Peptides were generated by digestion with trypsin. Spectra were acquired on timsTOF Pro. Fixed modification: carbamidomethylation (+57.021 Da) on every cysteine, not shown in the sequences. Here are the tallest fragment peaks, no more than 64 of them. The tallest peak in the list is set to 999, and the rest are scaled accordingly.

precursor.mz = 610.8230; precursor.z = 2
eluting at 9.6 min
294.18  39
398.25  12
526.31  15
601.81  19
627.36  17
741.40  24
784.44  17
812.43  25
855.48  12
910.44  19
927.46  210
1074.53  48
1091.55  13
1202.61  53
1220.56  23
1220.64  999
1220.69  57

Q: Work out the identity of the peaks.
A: y2+ = 294.18, b3+ = 398.25, b4+ = 526.31, p-H2O++ = 601.81, b5+ = 627.36, b6+ = 741.40, a7+ = 784.44, b7+ = 812.43, b8-NH3+ = 910.44, b8+ = 927.46, b9+ = 1074.53, p+ = 1220.64

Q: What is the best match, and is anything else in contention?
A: RLQQTNADFK (almost certain, 99%)

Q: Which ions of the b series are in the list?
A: b3, b4, b5, b6, b7, b8 and b9.

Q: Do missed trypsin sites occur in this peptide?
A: 1: after R1.

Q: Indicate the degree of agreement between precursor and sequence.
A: The theoretical value, m/z 610.8227, yields a relative error of +0.4 ppm.